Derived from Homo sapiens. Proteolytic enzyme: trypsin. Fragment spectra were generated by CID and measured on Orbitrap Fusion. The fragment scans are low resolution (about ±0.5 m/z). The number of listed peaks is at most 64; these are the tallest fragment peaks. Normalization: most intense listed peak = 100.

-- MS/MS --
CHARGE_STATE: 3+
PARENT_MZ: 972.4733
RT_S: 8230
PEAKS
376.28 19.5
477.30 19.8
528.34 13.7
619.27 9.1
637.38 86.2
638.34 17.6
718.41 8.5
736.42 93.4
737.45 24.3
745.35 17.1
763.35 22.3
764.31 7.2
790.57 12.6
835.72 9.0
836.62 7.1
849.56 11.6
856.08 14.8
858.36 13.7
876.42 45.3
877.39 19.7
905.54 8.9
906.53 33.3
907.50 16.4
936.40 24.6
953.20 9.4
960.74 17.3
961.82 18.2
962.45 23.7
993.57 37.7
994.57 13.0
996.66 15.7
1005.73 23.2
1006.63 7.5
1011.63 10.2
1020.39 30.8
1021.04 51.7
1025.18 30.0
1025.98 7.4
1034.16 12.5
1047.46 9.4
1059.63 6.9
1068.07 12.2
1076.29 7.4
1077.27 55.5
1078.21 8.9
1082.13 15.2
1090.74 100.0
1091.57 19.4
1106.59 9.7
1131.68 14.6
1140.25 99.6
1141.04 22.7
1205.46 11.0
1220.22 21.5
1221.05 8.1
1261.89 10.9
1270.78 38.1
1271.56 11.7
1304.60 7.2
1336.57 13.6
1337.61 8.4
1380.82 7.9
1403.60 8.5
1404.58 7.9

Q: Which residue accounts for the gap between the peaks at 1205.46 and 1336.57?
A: Gap of 131.11 observed, consistent with residue mass 131.04 for methionine (M).

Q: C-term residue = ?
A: Lysine, K.

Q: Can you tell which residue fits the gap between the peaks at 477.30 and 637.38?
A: The step is 160.08; cysteine (C) with carbamidomethylation has residue mass 160.03 and matches it.

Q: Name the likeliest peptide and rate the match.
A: TGPC[Carbamidomethyl]FTVISNQMC[Carbamidomethyl]QGQLSGIVC[Carbamidomethyl]TK[TMT6plex] [99%]

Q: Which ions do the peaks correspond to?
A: 1090.74 b20 2+ | 1140.25 b21 2+ | 736.42 y4 | 637.38 y3 | 1077.27 y17 2+ | 876.42 b8 | 1270.78 b23 2+ | 993.57 y7 | 906.53 y6 | 1020.39 y16 2+ | 1025.18 b19-H2O 2+ | 737.45 y4 M+1 | 1005.73 b18 2+ | 763.35 b7 | 1220.22 b22 2+ | 477.30 y2 | 877.39 b8 M+1 | 376.28 y1 | 961.82 b17 2+ | 638.34 y3 M+1 | 745.35 b7-H2O | 907.50 y6 M+1 | 996.66 b18-H2O 2+ | 856.08 y13 2+ | 858.36 b8-H2O | 1336.57 b12 | 994.57 y7 M+1 | 790.57 y12 2+ | 1034.16 b19 2+ | 1068.07 y17-H2O 2+ | 849.56 y5 | 1205.46 b11 | 1011.63 y16-H2O 2+ | 1106.59 y8 | 905.54 b16 2+ | 718.41 y4-H2O | 1337.61 b12 M+1 | 764.31 b7 M+1 | 1059.63 b10-H2O

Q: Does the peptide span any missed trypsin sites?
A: None were missed.

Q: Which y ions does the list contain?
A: y1, y2, y3, y4, y5, y6, y7, y8, y12, y13, y16 and y17.